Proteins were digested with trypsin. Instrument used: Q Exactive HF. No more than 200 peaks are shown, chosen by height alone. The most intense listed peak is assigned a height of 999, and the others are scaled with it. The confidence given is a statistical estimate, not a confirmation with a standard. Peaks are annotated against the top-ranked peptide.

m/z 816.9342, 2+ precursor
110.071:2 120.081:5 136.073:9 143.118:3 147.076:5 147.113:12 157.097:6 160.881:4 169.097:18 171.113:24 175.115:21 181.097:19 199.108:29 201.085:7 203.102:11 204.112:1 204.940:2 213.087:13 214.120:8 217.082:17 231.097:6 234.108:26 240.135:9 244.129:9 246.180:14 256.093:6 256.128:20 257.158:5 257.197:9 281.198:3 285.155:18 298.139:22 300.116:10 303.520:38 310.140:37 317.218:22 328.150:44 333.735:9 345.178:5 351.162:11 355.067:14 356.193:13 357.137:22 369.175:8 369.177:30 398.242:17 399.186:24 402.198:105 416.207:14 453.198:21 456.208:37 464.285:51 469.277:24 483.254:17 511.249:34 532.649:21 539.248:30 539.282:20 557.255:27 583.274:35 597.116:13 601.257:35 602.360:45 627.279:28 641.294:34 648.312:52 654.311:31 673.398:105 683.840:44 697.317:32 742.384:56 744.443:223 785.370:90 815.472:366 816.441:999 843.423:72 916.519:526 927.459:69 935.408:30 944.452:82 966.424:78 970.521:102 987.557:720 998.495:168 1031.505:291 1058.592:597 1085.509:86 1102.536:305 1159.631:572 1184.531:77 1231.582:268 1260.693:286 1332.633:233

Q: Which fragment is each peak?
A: 157.097 (b2), 213.087 (internal-ET-18), 214.120 (internal-AAA), 217.082 (internal-SE), 231.097 (internal-ET), 244.129 (b3), 285.155 (internal-AAAA), 345.178 (internal-TTAA), 456.208 (b5-18), 557.255 (b6-18), 602.360 (y6), 673.398 (y7), 744.443 (y8), 916.519 (y10), 970.521 (y11-17), 987.557 (y11), 1031.505 (b12), 1058.592 (y12), 1102.536 (b13), 1159.631 (y13), 1260.693 (y14)

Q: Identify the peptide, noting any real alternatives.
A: VGSETTAATAAAAATIAR
Probability correct: 99%
Other candidates: none
Probable second peptide in the scan: TTPTEASTTYDFAVK [z=2] - 147.113 (y1), 203.102 (b2), 246.180 (y2), 317.218 (y3), 464.285 (y4), 843.423 (y7), 1231.582 (y11), 1332.633 (y12)